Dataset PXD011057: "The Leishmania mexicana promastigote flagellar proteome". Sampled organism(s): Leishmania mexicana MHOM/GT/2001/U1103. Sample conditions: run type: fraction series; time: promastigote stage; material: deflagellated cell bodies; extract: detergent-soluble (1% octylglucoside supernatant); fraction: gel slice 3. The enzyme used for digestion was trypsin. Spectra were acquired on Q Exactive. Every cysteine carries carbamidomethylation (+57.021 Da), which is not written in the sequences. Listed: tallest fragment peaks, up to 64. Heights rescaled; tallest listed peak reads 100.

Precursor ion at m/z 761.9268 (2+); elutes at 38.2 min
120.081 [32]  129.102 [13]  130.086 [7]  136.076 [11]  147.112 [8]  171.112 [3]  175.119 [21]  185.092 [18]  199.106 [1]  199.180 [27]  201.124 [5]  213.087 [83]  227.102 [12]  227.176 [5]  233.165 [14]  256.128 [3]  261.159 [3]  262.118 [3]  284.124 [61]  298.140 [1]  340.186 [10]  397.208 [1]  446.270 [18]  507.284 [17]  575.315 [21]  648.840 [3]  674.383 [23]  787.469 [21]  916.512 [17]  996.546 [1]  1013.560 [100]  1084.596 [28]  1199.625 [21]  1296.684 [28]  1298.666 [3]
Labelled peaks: 175.119 -> y_1 | 446.270 -> y_4 | 575.315 -> y_5 | 674.383 -> y_6 | 787.469 -> y_7 | 916.512 -> y_8 | 1013.560 -> y_9 | 507.284 -> y_9++ | 1084.596 -> y_10 | 1199.625 -> y_11 | 1296.684 -> y_12 | 648.840 -> y_12++ | 227.176 -> b_2 | 996.546 -> y_9-NH3 | 199.180 -> a_2 | 185.092 -> int. PD-CO | 199.106 -> int. PE-CO | 213.087 -> int. PD | 227.102 -> int. PE | 284.124 -> int. PDA | 298.140 -> int. APE | 340.186 -> int. PEL | 397.208 -> int. LPDA
Matches:
#1 LLPDAPELVESAIR: 99%
Molecular formula: C68H115N17O22
Calculated monoisotopic mass: 1521.8403 Da
Precursor mass error: -0.8 ppm
Matched intensity: 84%
Bond coverage: 10 of 13
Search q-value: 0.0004
Order not fixed by the main ion series: S11-I13